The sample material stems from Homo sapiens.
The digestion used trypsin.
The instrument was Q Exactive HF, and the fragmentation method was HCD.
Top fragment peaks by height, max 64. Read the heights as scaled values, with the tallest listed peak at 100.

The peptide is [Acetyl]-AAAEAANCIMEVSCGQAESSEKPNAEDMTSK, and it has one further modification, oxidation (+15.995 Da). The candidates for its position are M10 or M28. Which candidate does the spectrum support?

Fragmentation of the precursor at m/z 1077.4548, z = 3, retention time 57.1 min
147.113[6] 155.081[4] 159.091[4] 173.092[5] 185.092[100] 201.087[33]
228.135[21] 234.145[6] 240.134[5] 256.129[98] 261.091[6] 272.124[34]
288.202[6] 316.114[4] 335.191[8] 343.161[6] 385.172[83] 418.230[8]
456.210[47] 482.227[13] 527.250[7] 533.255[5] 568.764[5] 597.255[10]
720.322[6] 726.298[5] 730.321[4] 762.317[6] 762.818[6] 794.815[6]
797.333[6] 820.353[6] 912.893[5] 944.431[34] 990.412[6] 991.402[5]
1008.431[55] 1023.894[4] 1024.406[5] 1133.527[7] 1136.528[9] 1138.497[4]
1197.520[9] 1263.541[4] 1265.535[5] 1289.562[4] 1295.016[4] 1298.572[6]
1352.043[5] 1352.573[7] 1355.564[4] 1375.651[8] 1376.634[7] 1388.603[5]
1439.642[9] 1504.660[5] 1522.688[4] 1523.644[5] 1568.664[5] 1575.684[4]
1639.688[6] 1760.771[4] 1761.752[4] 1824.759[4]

It is on M28, making the peptide [Acetyl]-AAAEAANCIMEVSCGQAESSEKPNAEDM[Oxidation]TSK. The modification must be on M28, not on M10, to fit y_4 at 482.227, y_5 at 597.255 and y_9 at 1008.431.

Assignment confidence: 0.99
Annotated peaks: 185.09 = b_2; 256.13 = b_3; 385.17 = b_4; 1008.43 = y_9; 456.21 = b_5; 272.12 = AAE internal; 944.43 = y_9-CH4SO; 201.09 = AE internal; 228.14 = a_3; 482.23 = y_4; 597.26 = y_5; 1439.64 = y_13; 1136.53 = y_10; 335.19 = y_3; 418.23 = y_4-CH4SO; 527.25 = b_6; 234.15 = y_2; 820.35 = y_15^2; 1639.69 = y_15; 343.16 = AAEA internal; 797.33 = y_7; 720.32 = y_13^2; 147.11 = y_1; 261.09 = ME internal; 990.41 = y_9-H2O; 1568.66 = y_14; 726.30 = y_6; 912.89 = y_17^2; 173.09 = AE-CO internal; 533.26 = y_5-CH4SO; 991.40 = y_9-NH3; 568.76 = y_10^2; 1523.64 = y_29^2; 316.11 = AED internal